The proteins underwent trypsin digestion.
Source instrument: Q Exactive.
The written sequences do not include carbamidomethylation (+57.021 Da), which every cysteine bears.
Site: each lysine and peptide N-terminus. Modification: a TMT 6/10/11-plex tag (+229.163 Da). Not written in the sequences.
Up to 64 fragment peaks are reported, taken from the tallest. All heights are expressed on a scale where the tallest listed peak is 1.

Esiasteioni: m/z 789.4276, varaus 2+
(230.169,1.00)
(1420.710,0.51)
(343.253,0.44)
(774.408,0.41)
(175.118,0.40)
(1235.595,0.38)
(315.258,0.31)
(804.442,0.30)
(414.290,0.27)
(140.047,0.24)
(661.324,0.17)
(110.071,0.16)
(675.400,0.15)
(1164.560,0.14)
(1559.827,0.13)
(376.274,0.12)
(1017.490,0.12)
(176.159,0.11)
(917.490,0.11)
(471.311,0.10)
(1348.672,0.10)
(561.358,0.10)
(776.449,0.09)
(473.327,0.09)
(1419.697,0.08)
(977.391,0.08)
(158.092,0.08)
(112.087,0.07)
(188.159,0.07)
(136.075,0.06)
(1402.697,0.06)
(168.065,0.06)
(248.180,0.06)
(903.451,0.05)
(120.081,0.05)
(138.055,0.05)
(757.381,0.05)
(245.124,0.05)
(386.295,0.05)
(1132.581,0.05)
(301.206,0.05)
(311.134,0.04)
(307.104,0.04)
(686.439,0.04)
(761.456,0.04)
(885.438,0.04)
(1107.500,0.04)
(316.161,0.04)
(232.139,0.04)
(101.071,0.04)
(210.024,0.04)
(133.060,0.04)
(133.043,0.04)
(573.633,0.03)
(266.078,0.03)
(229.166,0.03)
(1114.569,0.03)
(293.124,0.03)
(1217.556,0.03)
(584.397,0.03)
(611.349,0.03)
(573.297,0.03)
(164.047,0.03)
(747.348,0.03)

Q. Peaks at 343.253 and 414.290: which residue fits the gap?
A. The gap is 71.037, which matches alanine (A), residue mass 71.037.

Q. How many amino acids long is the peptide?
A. 13 residues in total.

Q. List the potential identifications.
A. IAFNEPGSSLASR (firm, 99%)

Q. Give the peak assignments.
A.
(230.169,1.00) tag ion
(1420.710,0.51) unassigned
(343.253,0.44) b1
(774.408,0.41) y8
(175.118,0.40) y1
(1235.595,0.38) y12
(315.258,0.31) a1
(804.442,0.30) b5
(414.290,0.27) b2
(140.047,0.24) unassigned
(661.324,0.17) unassigned
(110.071,0.16) unassigned
(675.400,0.15) b4
(1164.560,0.14) y11
(1559.827,0.13) unassigned
(376.274,0.12) unassigned
(1017.490,0.12) y10
(176.159,0.11) unassigned
(917.490,0.11) unassigned
(471.311,0.10) unassigned
(1348.672,0.10) unassigned
(561.358,0.10) b3
(776.449,0.09) a5
(473.327,0.09) unassigned
(1419.697,0.08) unassigned
(977.391,0.08) unassigned
(158.092,0.08) y1-NH3
(112.087,0.07) R-NH3 immonium
(188.159,0.07) unassigned
(136.075,0.06) unassigned
(1402.697,0.06) unassigned
(168.065,0.06) unassigned
(248.180,0.06) unassigned
(903.451,0.05) y9
(120.081,0.05) F immonium
(138.055,0.05) unassigned
(757.381,0.05) y8-NH3
(245.124,0.05) y2-NH3
(386.295,0.05) a2
(1132.581,0.05) b9
(301.206,0.05) unassigned
(311.134,0.04) unassigned
(307.104,0.04) unassigned
(686.439,0.04) unassigned
(761.456,0.04) unassigned
(885.438,0.04) y9-H2O
(1107.500,0.04) unassigned
(316.161,0.04) y3-NH3
(232.139,0.04) unassigned
(101.071,0.04) unassigned
(210.024,0.04) unassigned
(133.060,0.04) unassigned
(133.043,0.04) unassigned
(573.633,0.03) unassigned
(266.078,0.03) unassigned
(229.166,0.03) unassigned
(1114.569,0.03) b9-H2O
(293.124,0.03) unassigned
(1217.556,0.03) unassigned
(584.397,0.03) unassigned
(611.349,0.03) unassigned
(573.297,0.03) unassigned
(164.047,0.03) unassigned
(747.348,0.03) unassigned

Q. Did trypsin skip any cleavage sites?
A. No missed cleavages.

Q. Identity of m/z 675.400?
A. m/z 675.400 is b4: the first 4 residues (IAFN), charge 1+.